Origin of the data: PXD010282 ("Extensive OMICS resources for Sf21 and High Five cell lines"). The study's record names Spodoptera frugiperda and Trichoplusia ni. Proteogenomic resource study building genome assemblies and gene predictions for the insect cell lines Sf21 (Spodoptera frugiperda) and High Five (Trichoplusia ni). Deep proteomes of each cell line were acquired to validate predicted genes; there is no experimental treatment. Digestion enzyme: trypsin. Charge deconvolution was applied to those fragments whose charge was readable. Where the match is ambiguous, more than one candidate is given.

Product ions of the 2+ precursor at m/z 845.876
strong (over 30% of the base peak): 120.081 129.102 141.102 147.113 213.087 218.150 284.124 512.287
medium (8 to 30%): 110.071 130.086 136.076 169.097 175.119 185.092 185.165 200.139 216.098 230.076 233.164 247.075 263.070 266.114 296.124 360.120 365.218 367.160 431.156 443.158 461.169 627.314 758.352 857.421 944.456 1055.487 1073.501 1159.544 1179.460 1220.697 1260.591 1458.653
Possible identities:
- APDM[Oxidation]TSQSVMDFFAK (0.99)
Chemical formula: C73H111N17O25S2 | Monoisotopic mass: 1689.7378 Da | Explained intensity: 85% | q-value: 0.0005 | Precursor neutral mass: 1689.737 Da | Order not fixed by the main ion series: A1-P2, S6-Q7
Peak identities: 120.081 = immonium F; 129.102 = y1-18; 130.086 = y1-17; 141.102 = a2; 147.113 = y1; 169.097 = b2; 185.092 = internal PD-28; 200.139 = y2-18; 213.087 = internal PD; 216.098 = internal SQ; 218.150 = y2; 247.075 = internal MD; 263.070 = internal DM[Oxidation]; 266.114 = b3-18; 284.124 = b3; 360.120 = internal PDM[Oxidation]; 365.218 = y3; 367.160 = b4-64; 431.156 = b4; 461.169 = internal PDM[Oxidation]T; 512.287 = y4; 627.314 = y5; 758.352 = y6; 857.421 = y7; 944.456 = y8; 1055.487 = y9-17; 1159.544 = y10; 1179.460 = b11; 1260.591 = y11; 1458.653 = y13-64